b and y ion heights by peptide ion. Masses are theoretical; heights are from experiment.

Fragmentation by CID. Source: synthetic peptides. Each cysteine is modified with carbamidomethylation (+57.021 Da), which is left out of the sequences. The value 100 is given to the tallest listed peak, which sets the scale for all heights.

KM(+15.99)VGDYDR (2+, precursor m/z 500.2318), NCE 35
-----
175.1190 26 y1
276.1376 12 b2
290.1459 3 y2
355.6625 3 b6 2+
375.2061 7 b3
432.2275 7 b4
436.1844 19 y7 2+
453.2092 64 y3
547.2545 39 b5
568.2361 4 y4
625.2576 33 y5
710.3178 4 b6
724.3260 68 y6
825.3447 31 b7
871.3615 100 y7
-----

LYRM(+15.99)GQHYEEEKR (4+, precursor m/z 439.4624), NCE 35
-----
175.1190 21 y1
217.1315 38 b3 2+
281.1532 6 y4 2+
303.2139 15 y2
330.8262 15 y7 3+
398.8502 6 b9 3+
427.2061 35 y6 2+
432.2565 12 y3
433.2558 6 b3
451.7187 9 b7 2+
493.5650 62 y11 3+
495.7356 35 y7 2+
527.5769 3 b12 3+
533.2504 18 b8 2+
547.9194 100 y12 3+
561.2991 9 y4
588.2756 9 y9 2+
597.7717 32 b9 2+
662.2930 100 b10 2+
690.3417 9 y5
726.8143 6 b11 2+
765.3712 3 b6
-----

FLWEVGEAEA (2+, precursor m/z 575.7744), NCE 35
-----
219.0975 8 y2
261.1598 14 b2
290.1347 12 y3
419.1772 5 y4
447.2391 31 b3
476.1987 100 y5
575.2672 3 y6
675.3501 98 b5
704.3098 18 y7
732.3715 5 b6
861.4141 22 b7
890.3890 20 y8
932.4512 23 b8
1061.4939 15 b9
-----

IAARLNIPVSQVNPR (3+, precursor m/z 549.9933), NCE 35
-----
243.1452 7 y4 2+
272.1717 5 y2
307.1745 1 y5 2+
320.2005 3 b6 2+
350.6905 9 y6 2+
376.7425 7 b7 2+
386.2146 20 y3
412.2667 4 b4
425.2689 23 b8 2+
448.7511 100 y8 2+
474.8031 25 b9 2+
485.2831 22 y4
505.2931 3 y9 2+
518.3191 9 b10 2+
525.3508 3 b5
582.3484 11 b11 2+
613.3416 10 y5
631.8826 15 b12 2+
639.3937 14 b6
688.9041 5 b13 2+
700.3737 37 y6
732.4257 9 y13 2+
752.4777 59 b7
767.9443 3 y14 2+
799.4421 7 y7
896.4948 19 y8
948.5989 8 b9
-----

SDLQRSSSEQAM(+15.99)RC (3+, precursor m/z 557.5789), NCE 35
-----
179.0485 8 y1
203.0663 5 b2
241.5961 1 y3 2+
277.1147 8 y4 2+
300.6586 3 b5 2+
316.1503 7 b3
335.1496 31 y2
341.1440 13 y5 2+
344.1747 2 b6 2+
387.6907 9 b7 2+
405.6653 7 y6 2+
431.2067 11 b8 2+
444.2089 6 b4
449.1813 17 y7 2+
482.1850 74 y3
492.6973 9 y8 2+
495.7280 56 b9 2+
536.2133 72 y9 2+
553.2221 8 y4
595.2758 58 b11 2+
600.3100 15 b5
614.2639 40 y10 2+
668.7935 28 b12 2+
678.2932 79 y11 2+
681.2807 70 y5
687.3420 10 b6
734.8352 100 y12 2+
746.8441 70 b13 2+
774.3741 24 b7
792.3487 12 y13 2+
810.3233 9 y6
861.4061 14 b8
897.3553 9 y7
984.3873 1 y8
990.4487 17 b9
1118.5072 2 b10
-----

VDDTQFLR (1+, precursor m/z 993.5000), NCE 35
-----
563.3300 2 y4
664.3777 92 y5
706.3043 2 b6
779.4046 100 y6
-----

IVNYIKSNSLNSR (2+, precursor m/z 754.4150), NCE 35
-----
262.1510 2 y2
327.2027 18 b3
376.1939 6 y3
453.2436 3 y8 2+
489.2780 5 y4
490.2660 27 b4
509.7856 4 y9 2+
576.3100 11 y5
591.3173 9 y10 2+
603.3501 13 b5
648.3387 57 y11 2+
690.3529 21 y6
697.8730 16 y12 2+
731.4450 4 b6
777.3849 95 y7
818.4771 5 b7
905.4799 100 y8
932.5200 3 b8
1018.5640 43 y9
1019.5520 17 b9
1132.6361 2 b10
1181.6273 10 y10
1246.6790 2 b11
1295.6703 9 y11
-----

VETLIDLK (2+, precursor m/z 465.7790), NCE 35
-----
229.1183 42 b2
260.1969 22 y2
330.1660 5 b3
351.7234 4 y6 2+
375.2238 22 y3
416.2448 4 y7 2+
443.2500 16 b4
488.3079 13 y4
556.3341 13 b5
601.3920 15 y5
671.3610 13 b6
702.4396 100 y6
831.4822 5 y7
-----

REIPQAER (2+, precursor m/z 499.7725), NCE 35
-----
175.1190 62 y1
252.1323 5 y4 2+
286.1510 20 b2
300.6586 3 y5 2+
304.1616 3 y2
312.6768 7 b5 2+
357.2007 1 y6 2+
375.1987 7 y3
399.2350 46 b3
421.7220 6 y7 2+
600.3100 55 y5
624.3464 32 b5
695.3835 28 b6
713.3940 41 y6
824.4261 100 b7
842.4366 37 y7
-----

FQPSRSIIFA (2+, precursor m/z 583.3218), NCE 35
-----
237.1234 13 y2
276.1343 37 b2
350.2074 3 y3
445.7584 22 y8 2+
465.2638 8 b8 2+
509.7876 2 y9 2+
538.7980 34 b9 2+
550.3235 1 y5
616.3202 2 b5
816.4363 8 b7
890.5094 100 y8
929.5203 25 b8
-----

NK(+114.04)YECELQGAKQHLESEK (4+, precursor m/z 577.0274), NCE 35
-----
276.1554 5 y2
303.1607 6 y5 2+
357.1881 26 b2
363.1874 24 y3
371.6901 3 y6 2+
376.1999 5 y10 3+
405.1660 3 b5 2+
418.8861 9 y11 3+
435.7194 1 y7 2+
456.5808 23 y12 3+
469.6873 8 b6 2+
479.2260 1 b11 3+
492.2300 13 y4
499.7669 7 y8 2+
520.2514 20 b3
521.9122 3 b12 3+
526.2293 9 b7 2+
535.2855 10 y9 2+
552.9385 30 y14 3+
563.7962 100 y10 2+
567.5985 5 b13 3+
590.2586 29 b8 2+
595.9527 9 y15 3+
605.3141 12 y5
618.7693 67 b9 2+
627.8255 31 y11 2+
648.3074 7 b15 3+
649.2940 10 b4
650.3071 76 y16 3+
654.2879 5 b10 2+
677.3181 6 b16 3+
684.3675 35 y12 2+
718.3354 2 b11 2+
720.3323 21 b17 3+
731.0198 34 y17 3+
742.3730 7 y6
748.8888 10 y13 2+
782.3646 3 b12 2+
809.3246 5 b5
828.9041 37 y14 2+
850.8941 3 b13 2+
870.4316 3 y7
893.4254 8 y15 2+
907.4362 1 b14 2+
938.3672 17 b6
971.9575 2 b15 2+
974.9571 2 y16 2+
1051.4513 3 b7
-----

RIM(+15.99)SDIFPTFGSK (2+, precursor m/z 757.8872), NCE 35
-----
234.1448 2 y2
291.1663 13 y3
318.6712 1 y6 2+
417.2278 1 b3
438.2347 19 y4
440.2233 1 b7 2+
488.7497 1 b8 2+
539.2824 7 y5
619.2868 45 b5
623.2946 1 y11 2+
636.3351 80 y6
641.3184 2 b11 2+
684.8345 1 b12 2+
732.3709 22 b6
783.4036 16 y7
879.4393 100 b7
896.4876 47 y8
976.4921 2 b8
1011.5146 2 y9
1077.5398 21 b9
1098.5466 2 y10
1224.6082 18 b10
1281.6296 11 b11
1358.6660 2 y12
1368.6616 12 b12
-----